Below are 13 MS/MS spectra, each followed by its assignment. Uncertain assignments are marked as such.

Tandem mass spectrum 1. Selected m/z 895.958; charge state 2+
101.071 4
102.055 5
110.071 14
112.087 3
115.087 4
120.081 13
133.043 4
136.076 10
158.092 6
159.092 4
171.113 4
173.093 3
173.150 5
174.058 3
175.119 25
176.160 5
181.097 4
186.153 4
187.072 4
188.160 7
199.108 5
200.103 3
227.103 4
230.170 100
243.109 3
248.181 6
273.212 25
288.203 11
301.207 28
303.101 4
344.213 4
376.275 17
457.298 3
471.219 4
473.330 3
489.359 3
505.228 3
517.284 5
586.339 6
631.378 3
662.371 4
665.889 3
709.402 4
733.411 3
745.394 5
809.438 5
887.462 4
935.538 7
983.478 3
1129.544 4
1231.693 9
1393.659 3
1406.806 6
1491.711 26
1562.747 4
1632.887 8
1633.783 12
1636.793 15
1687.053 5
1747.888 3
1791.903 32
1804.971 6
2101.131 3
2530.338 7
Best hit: (+229.16)-APTYFC(+57.02)GQTLTFR
ID confidence: highly likely, 90%
Close rivals: none close
Matched peaks:
101.071,imm(Q)
112.087,imm(R-NH3)
120.081,imm(F)
133.043,imm(C(cam))
136.076,imm(Y)
158.092,y1-NH3
175.119,y1
230.170,whole tag
273.212,a1
301.207,b1
662.371,b4
809.438,b5
1129.544,y9
1393.659,y11

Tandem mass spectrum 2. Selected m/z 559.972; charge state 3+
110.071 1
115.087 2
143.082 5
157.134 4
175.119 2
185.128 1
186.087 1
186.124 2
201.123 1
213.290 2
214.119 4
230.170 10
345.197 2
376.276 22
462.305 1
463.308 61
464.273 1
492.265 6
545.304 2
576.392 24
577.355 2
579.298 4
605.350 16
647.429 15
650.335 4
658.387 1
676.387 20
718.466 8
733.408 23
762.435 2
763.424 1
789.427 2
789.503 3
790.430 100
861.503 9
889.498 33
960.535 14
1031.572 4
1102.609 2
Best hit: (+229.16)-YADALQEIIQER
ID confidence: highly likely, 90%
Close rivals: none close
Matched peaks:
175.119,y1
230.170,whole tag
464.273,b2
545.304,y4
579.298,b3
650.335,b4
658.387,y5
763.424,b5

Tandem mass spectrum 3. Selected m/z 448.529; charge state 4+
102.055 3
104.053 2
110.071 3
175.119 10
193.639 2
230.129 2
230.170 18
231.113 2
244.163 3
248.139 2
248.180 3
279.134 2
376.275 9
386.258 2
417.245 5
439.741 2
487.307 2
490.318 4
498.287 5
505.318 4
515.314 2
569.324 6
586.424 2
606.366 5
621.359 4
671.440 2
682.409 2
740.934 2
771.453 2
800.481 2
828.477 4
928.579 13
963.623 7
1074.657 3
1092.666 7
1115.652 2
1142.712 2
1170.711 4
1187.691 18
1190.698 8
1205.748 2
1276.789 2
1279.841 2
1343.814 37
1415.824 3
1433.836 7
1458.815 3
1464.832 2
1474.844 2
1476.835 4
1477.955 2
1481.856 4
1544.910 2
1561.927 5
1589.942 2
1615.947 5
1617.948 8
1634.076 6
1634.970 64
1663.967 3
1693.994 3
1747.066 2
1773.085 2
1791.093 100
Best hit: (+229.16)-REALEK(+229.16)TEK(+229.16)
ID confidence: highly likely, 90%
Close rivals: none close
Matched peaks:
102.055,imm(E)
193.639,b1²⁺
230.170,whole tag
376.275,y1
487.307,y2-H2O
498.287,b2-NH3
505.318,y2
515.314,b2
569.324,b3-NH3
606.366,y3
682.409,b4-NH3
800.481,a5
828.477,b5
963.623,y4
1074.657,y5-H2O
1092.666,y5
1205.748,y6
1276.789,y7
1415.824,b8
1791.093,prec

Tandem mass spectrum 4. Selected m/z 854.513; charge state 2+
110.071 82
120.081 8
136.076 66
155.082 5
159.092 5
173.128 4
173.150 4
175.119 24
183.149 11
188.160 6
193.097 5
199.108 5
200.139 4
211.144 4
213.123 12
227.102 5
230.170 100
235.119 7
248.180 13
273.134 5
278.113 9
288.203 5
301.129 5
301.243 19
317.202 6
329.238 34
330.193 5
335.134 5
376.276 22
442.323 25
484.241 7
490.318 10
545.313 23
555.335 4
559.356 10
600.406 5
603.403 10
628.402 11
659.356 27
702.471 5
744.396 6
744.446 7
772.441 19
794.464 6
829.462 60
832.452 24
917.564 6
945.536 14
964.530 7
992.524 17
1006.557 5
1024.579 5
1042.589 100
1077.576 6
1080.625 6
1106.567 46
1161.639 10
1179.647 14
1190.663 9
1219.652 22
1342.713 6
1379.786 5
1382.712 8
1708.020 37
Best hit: (+229.16)-VLWYNTVLNK(+229.16)
ID confidence: almost certain, 99%
Close rivals: none close
Matched peaks:
136.076,imm(Y)
159.092,imm(W)
230.170,whole tag
301.243,a1
329.238,b1
376.276,y1
442.323,b2
490.318,y2
600.406,a3
603.403,y3
628.402,b3
702.471,y4
917.564,y6
1006.557,b6
1080.625,y7
1379.786,y9
1708.020,prec

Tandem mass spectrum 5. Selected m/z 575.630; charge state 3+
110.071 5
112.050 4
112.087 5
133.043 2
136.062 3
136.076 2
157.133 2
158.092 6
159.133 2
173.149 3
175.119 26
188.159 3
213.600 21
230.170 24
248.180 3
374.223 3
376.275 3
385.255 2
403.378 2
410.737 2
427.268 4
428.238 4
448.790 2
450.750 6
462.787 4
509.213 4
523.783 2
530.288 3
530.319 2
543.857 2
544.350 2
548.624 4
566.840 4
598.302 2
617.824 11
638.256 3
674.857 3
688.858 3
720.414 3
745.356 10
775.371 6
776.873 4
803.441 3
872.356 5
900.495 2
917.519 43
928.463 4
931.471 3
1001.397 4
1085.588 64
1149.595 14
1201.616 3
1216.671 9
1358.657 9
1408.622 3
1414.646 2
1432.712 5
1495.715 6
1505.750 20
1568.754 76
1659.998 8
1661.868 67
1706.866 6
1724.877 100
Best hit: (+229.16)-HK(+229.16)EAYEC(+57.02)SSR
ID confidence: highly likely, 90%
Close rivals: none close
Matched peaks:
110.071,imm(H)
112.087,imm(R-NH3)
133.043,imm(C(cam))
136.076,imm(Y)
158.092,y1-NH3
175.119,y1
230.170,whole tag
427.268,b3²⁺
462.787,b4²⁺
509.213,y4
638.256,y5
688.858,b7²⁺
872.356,y7
1001.397,y8
1216.671,b6
1358.657,y9
1724.877,prec

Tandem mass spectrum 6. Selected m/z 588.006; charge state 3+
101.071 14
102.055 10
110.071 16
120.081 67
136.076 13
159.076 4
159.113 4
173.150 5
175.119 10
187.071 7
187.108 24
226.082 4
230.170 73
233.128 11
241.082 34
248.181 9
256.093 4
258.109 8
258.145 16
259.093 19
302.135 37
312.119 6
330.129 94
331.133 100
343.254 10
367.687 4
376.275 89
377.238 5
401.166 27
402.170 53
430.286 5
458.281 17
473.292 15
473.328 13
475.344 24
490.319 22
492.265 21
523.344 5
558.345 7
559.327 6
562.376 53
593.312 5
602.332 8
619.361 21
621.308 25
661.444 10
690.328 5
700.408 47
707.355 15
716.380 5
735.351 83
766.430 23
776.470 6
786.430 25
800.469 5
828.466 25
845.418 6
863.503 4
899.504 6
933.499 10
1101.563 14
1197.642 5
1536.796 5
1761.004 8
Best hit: (+229.16)-LDELQASDVSVK(+229.16)
ID confidence: almost certain, 99%
Close rivals: none close
Matched peaks:
101.071,imm(Q)
102.055,imm(E)
230.170,whole tag
302.135,internal-SDV
343.254,b1
376.275,y1
430.286,a2
458.281,b2
475.344,y2
559.327,a3
562.376,y3
661.444,y4
700.408,b4
776.470,y5
800.469,a5
828.466,b5
863.503,y6
899.504,b6
1101.563,b8

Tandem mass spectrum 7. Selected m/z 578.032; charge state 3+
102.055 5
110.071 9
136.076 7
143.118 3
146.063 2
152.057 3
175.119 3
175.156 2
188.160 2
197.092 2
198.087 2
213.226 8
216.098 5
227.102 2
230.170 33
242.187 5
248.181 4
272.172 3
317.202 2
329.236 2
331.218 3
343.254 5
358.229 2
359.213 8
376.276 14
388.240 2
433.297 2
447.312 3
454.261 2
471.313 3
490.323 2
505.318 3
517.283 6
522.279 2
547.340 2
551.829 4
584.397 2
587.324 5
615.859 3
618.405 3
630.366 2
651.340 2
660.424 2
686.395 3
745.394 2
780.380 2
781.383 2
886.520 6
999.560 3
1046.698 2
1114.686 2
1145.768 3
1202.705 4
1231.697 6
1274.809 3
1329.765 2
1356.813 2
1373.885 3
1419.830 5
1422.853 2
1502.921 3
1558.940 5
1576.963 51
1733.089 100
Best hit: (+229.16)-EVEVAK(+229.16)LEK(+229.16)
ID confidence: highly likely, 90%
Close rivals: none close
Matched peaks:
102.055,imm(E)
230.170,whole tag
331.218,a1
359.213,b1
376.276,y1
505.318,y2
587.324,b3
618.405,y3
686.395,b4
1046.698,y5
1114.686,b6
1145.768,y6
1274.809,y7
1356.813,b8
1373.885,y8

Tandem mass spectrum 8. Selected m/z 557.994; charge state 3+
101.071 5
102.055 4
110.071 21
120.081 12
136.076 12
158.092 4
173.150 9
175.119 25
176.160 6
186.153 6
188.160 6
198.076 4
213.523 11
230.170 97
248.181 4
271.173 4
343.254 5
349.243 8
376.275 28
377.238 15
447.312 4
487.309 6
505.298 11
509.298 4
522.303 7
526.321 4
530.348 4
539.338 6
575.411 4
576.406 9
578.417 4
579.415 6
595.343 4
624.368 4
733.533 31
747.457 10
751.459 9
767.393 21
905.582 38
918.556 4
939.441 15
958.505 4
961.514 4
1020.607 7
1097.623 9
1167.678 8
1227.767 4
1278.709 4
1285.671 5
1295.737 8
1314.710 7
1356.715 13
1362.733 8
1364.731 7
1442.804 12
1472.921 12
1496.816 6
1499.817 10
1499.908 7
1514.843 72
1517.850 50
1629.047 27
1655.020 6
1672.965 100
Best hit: (+229.16)-FQFDGDK(+229.16)K(+229.16)
ID confidence: almost certain, 99%
Close rivals: none close
Matched peaks:
101.071,imm(Q)
120.081,imm(F)
230.170,whole tag
349.243,a1
376.275,y1
377.238,b1
505.298,b2
624.368,a3
733.533,y2
767.393,b4
905.582,y4
939.441,b6
1020.607,y5
1167.678,y6
1295.737,y7

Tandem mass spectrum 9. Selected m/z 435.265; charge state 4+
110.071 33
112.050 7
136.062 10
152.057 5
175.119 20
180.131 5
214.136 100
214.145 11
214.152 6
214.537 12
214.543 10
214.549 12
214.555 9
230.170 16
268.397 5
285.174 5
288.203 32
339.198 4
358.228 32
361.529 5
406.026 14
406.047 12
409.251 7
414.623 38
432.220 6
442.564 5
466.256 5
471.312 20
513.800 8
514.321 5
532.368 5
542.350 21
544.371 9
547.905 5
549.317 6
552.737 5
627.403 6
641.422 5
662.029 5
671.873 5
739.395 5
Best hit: (+229.16)-QLAVAHEK(+229.16)DIR
ID confidence: almost certain, 99%
Close rivals: none close
Matched peaks:
110.071,imm(H)
175.119,y1
230.170,whole tag
288.203,y2
358.228,b1
471.312,b2
513.800,y6²⁺
542.350,b3
549.317,y7²⁺
641.422,b4
739.395,internal-HEK(+229.16)D

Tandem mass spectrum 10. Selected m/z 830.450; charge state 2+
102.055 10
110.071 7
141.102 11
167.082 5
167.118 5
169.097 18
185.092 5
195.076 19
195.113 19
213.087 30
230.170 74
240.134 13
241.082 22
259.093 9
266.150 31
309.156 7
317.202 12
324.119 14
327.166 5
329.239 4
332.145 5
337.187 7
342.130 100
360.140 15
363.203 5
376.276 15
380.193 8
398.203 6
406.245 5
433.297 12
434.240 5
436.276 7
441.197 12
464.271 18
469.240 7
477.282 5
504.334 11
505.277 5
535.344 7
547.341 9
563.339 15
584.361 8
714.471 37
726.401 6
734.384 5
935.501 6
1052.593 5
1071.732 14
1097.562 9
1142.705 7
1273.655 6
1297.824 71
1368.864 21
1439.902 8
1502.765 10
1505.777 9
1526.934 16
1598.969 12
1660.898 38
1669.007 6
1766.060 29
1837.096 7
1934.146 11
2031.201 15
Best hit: (+229.16)-SFVYGGC(+57.02)LGNK(+229.16)
ID confidence: highly likely, 90%
Close rivals: none close
Matched peaks:
230.170,whole tag
317.202,b1
376.276,y1
436.276,a2
464.271,b2
535.344,a3
547.341,y3
563.339,b3
726.401,b4
1097.562,y8

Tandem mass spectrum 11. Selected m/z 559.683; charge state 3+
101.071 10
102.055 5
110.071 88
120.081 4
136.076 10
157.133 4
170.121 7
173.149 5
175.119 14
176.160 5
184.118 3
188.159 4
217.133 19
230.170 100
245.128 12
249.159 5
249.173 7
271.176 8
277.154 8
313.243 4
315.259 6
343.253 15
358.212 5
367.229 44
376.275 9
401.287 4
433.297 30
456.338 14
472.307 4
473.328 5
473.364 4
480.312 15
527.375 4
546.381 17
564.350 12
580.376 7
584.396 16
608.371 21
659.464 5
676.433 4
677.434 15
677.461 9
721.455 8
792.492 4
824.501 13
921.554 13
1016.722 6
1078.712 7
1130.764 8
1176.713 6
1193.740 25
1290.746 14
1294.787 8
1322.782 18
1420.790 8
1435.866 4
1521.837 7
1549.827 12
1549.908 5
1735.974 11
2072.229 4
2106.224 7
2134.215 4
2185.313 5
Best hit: (+229.16)-LLALNSLYSPK(+229.16)
ID confidence: more likely than not, 75%
Close rivals: none close
Matched peaks:
136.076,imm(Y)
230.170,whole tag
315.259,a1
343.253,b1
376.275,y1
456.338,b2
473.328,y2
527.375,b3
824.501,b6-NH3

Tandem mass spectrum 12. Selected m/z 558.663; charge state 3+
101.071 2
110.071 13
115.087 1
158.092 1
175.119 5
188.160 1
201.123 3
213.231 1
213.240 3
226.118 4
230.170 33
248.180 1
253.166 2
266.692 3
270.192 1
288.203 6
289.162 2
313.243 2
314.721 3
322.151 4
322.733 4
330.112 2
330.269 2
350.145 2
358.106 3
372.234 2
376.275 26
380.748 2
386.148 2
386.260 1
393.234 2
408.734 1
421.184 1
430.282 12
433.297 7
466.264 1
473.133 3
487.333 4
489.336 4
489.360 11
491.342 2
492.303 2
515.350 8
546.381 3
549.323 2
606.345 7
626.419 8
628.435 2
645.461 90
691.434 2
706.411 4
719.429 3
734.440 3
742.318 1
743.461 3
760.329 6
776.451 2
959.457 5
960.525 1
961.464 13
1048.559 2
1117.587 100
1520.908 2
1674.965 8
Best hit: (+229.16)-YVGGIGSGQHLK(+229.16)
ID confidence: almost certain, 99%
Close rivals: none close
Matched peaks:
101.071,imm(Q)
110.071,imm(H)
230.170,whole tag
376.275,y1
393.234,b1
489.360,y2
492.303,b2
549.323,b3
606.345,b4
626.419,y3
691.434,a5
719.429,b5
776.451,b6
1048.559,b9

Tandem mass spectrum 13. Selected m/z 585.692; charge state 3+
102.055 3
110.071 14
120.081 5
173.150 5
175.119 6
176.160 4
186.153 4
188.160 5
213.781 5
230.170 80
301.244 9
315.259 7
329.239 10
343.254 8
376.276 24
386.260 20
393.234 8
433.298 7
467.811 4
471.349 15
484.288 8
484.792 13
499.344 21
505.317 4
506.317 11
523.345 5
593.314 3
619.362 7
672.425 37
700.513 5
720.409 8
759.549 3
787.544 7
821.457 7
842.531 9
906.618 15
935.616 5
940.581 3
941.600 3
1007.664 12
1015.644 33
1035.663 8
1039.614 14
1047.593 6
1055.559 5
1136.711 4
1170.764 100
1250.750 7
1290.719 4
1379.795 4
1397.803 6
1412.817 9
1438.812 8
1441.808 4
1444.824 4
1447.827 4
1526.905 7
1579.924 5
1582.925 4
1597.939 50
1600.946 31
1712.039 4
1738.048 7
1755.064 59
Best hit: (+229.16)-IK(+229.16)SFTTNEK(+229.16)
ID confidence: almost certain, 99%
Close rivals: none close
Matched peaks:
102.055,imm(E)
120.081,imm(F)
230.170,whole tag
315.259,a1
343.254,b1
376.276,y1
467.811,b4²⁺
505.317,y2
619.362,y3
700.513,b2
720.409,y4
759.549,a3
787.544,b3
821.457,y5
1007.664,a5
1035.663,b5
1055.559,y7
1136.711,b6
1250.750,b7
1379.795,b8
1412.817,y8
1755.064,prec

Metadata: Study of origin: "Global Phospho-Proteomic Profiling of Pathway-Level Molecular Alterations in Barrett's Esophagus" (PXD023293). In terms of species, the sample is from Homo sapiens. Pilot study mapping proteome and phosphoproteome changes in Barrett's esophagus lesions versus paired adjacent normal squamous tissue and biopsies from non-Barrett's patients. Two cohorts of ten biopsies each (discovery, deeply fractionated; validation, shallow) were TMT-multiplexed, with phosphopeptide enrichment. Digested with trypsin. Spectra were acquired on Q Exactive HF-X. These are deconvoluted peaks, so an ion of higher charge, the precursor included, can appear at its 1+ m/z.